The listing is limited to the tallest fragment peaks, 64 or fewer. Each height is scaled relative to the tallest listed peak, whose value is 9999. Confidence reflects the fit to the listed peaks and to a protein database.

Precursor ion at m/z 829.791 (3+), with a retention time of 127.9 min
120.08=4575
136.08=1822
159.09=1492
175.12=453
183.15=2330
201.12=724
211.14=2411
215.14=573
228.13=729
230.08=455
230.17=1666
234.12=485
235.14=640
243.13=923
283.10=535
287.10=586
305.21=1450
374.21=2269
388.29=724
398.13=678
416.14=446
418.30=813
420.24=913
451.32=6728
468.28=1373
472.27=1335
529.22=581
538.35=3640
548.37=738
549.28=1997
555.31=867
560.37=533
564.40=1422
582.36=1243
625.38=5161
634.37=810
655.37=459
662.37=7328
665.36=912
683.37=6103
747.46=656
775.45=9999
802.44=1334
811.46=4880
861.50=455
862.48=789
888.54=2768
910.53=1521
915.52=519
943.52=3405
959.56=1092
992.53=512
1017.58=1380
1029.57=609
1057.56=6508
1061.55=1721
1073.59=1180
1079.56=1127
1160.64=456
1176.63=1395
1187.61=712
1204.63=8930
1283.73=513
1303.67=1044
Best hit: [TMTpro]-YSQFINFPIYVWSSK[TMTpro]
ID confidence: 0.99
Alternative assignments: nothing close
Modified residues: a TMTpro tag on the N-terminus and a TMTpro tag on K15
Formula: C109[13C]14H177N21[15N]4O29
Calculated monoisotopic mass: 2486.3495 Da
Intensity explained: 59%
Cleavages seen: 12 of 14
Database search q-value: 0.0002
Residues whose order the peaks leave open: F4-I5, P8-I9
Fragment annotation:
- b7, 1204.63
- y1, 451.32
- b6, 1057.56
- b3, 683.37
- y3, 625.38
- y4, 811.46
- imm. F, 120.08
- y2, 538.35
- b5, 943.52
- int. PI, 211.14
- int. PI-CO, 183.15
- int. PIY, 374.21
- imm. Y, 136.08
- y5, 910.53
- imm. W, 159.09
- tag ion, 305.21
- a7, 1176.63
- b1, 468.28
- y6, 1073.59
- b3-H2O, 665.36
- b2, 555.31
- int. IN, 228.13
- b7-NH3, 1187.61
- a6, 1029.57
- a5, 915.52
- y8, 1283.73
- a3, 655.37

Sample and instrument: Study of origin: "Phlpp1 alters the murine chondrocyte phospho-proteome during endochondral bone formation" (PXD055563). The material is from Mus musculus. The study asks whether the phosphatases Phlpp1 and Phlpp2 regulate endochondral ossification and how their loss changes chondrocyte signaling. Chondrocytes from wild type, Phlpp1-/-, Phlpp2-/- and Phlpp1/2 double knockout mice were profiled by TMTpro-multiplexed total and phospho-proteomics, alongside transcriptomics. Sample conditions: material: chondrocytes; extract: total protein (unenriched); fraction: 04. Enzymatic digestion was performed using trypsin. Instrument | Orbitrap Fusion Lumos.